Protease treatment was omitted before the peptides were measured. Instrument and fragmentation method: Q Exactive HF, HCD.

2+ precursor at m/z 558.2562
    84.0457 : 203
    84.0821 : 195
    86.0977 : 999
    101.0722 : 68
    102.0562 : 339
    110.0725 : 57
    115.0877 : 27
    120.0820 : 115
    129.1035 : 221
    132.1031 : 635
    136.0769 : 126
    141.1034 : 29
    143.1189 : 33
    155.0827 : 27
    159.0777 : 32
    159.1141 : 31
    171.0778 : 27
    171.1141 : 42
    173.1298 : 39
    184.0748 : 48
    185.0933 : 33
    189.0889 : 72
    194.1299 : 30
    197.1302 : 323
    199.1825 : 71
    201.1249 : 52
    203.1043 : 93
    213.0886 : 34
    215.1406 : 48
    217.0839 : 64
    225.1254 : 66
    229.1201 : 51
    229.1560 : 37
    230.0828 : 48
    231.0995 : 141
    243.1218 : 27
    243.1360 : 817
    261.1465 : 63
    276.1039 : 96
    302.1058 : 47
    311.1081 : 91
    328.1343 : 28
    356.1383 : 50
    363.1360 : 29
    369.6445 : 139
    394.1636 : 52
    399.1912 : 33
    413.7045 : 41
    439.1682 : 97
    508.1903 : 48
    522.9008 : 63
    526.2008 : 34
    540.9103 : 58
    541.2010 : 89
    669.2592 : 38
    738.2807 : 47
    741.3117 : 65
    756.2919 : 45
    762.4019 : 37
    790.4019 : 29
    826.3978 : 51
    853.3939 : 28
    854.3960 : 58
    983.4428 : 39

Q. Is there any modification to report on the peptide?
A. Yep: oxidation on M4.

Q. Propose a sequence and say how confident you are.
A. {"TEYM(ox)QSVEL": 0.99}

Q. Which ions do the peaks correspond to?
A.
y1	132.1031
y2	261.1465
b2	231.0995
b3	394.1636
b4	541.2010
b5	669.2592
b6	756.2919
y2-H2O	243.1360
b2-H2O	213.0886
b6-H2O	738.2807
a2	203.1043
int VE-CO	201.1249
int VE	229.1201
int M(ox)Q	276.1039
int YM(ox)	311.1081
int M(ox)QS	363.1360
int YM(ox)Q	439.1682
int YM(ox)QS	526.2008
imm(E-H2O)	84.0457
imm(L/I)	86.0977
imm(Q)	101.0722
imm(E)	102.0562
imm(Y)	136.0769

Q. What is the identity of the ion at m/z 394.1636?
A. At m/z 394.1636: b3, corresponding to the first 3 residues (TEY), charge 1+.

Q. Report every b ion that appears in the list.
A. b2, b3, b4, b5 and b6.